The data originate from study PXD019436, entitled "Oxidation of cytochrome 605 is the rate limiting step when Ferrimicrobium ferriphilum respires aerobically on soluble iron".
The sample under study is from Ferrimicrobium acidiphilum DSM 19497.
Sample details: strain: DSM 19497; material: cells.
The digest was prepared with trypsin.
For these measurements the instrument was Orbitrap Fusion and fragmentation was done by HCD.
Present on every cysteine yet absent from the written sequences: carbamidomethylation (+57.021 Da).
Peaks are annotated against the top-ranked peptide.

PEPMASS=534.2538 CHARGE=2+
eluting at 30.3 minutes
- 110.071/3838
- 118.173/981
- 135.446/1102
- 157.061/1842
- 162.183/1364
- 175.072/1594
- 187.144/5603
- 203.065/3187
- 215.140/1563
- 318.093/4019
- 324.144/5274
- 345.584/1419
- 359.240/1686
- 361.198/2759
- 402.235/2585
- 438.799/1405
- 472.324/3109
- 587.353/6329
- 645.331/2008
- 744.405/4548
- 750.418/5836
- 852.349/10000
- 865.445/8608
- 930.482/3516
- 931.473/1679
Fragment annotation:
ion	m/z
a2	175.072
b2	203.065
b3	318.093
y3	359.240
y4	472.324
y5	587.353
y6	750.418
y7	865.445
Assignment: SDDYDLALR, 0.99
PTMs: none
Elemental formula: C45H70N12O18
Precursor mass error: -0.1 ppm
Backbone bonds with an ion: 5 of 8
Protein match: Transaldolase (tal, A0A0D8FYC5)
Location: 55-63
Observed mass: 1066.493 Da
Order taken from the database: S1-D2, A7-R9